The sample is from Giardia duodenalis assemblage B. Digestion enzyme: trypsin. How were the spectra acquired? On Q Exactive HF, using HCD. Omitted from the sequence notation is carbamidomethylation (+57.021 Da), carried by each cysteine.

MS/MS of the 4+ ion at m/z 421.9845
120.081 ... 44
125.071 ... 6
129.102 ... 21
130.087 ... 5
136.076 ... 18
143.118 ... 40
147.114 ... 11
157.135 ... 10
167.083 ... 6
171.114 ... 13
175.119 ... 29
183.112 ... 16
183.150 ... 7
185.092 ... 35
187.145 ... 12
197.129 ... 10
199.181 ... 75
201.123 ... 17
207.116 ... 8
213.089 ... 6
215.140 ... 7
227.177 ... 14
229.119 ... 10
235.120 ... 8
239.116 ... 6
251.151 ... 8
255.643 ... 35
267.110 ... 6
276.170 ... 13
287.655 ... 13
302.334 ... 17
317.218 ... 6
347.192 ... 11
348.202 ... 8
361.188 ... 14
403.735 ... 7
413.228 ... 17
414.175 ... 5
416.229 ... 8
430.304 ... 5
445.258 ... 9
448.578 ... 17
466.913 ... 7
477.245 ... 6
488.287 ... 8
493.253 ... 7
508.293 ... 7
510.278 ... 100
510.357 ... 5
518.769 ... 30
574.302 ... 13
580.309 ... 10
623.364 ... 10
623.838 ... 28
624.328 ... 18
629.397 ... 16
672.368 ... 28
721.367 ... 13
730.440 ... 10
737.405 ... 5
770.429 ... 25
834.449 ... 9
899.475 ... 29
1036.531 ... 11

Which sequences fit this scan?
{"LLDPPLHEFLPHTR": 0.99}

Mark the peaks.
{"imm(F)": 120.081, "y1": 175.119, "DP-CO internal": 185.092, "a2": 199.181, "LD-CO internal": 201.123, "y3++": 207.116, "DP internal": 213.089, "b2": 227.177, "LD internal": 229.119, "PH internal": 235.120, "HT internal": 239.116, "LH internal": 251.151, "y4++": 255.643, "HE internal": 267.110, "y2": 276.170, "PLH internal": 348.202, "y3": 413.228, "HEF internal": 414.175, "y10+++": 416.229, "PPLH internal": 445.258, "y11+++": 448.578, "PLHE internal": 477.245, "y4-NH3": 493.253, "y4": 510.278, "y8++": 518.769, "PPLHE internal": 574.302, "y5": 623.364, "y10++": 623.838, "y11++": 672.368, "y12-NH3++": 721.367, "y6": 770.429, "y7": 899.475, "y8": 1036.531}

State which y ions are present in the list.
y1, y2, y3, y4, y5, y6, y7, y8, y10 and y11.

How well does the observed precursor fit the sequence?
That is an error of -0.5 ppm, since the calculated m/z is 421.9847.